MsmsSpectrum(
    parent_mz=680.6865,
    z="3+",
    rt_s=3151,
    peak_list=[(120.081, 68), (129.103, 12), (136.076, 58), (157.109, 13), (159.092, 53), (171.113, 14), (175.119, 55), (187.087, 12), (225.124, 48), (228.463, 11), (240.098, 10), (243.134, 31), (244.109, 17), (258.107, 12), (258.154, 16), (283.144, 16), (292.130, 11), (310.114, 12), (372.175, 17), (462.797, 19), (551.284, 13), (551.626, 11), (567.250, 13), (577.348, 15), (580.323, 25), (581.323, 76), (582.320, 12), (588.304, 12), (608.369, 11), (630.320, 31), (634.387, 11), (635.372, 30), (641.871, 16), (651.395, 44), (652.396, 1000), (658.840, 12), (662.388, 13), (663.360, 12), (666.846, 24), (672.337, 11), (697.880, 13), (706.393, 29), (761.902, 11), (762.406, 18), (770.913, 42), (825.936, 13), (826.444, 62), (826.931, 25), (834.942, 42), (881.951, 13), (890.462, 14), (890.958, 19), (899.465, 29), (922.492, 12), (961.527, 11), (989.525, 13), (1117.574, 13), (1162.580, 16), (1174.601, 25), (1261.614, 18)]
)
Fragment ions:
y1 +R	175.12
y8++	462.80
y10++ +TQ	577.35
y11++ +E	641.87
y12++ +E	706.39
y13++ +E	770.91
y14++ +Q	834.94
y15++ +E	899.47
b2 +[+42.0106]-SL	243.13
b3 +E	372.18
y1-H2O	157.11
y12-NH3++	697.88
y13-H2O++	761.90
y13-NH3++	762.41
y14-H2O++	825.94
y15-H2O++	890.46
y15-NH3++	890.96
b2-H2O	225.12
Assignment: [+42.0106]-SLEQEEETQPGRLLGRR
ID confidence: 99%
Formula: C84H142N28O31
Calculated monoisotopic mass: 2039.0396 Da
Explained intensity: 19%
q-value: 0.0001
Source protein: Sideroflexin-4 (SFXN4, Q6P4A7)
Residues: 2-18
Protein's organism: Homo sapiens
Order taken from the database: S1-L2, T8-Q9, P10-R16

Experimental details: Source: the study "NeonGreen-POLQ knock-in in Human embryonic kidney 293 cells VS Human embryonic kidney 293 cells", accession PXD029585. This sample is of Homo sapiens origin. Protein cleavage by trypsin. Recorded with HCD fragmentation (instrument: Orbitrap Exploris 480).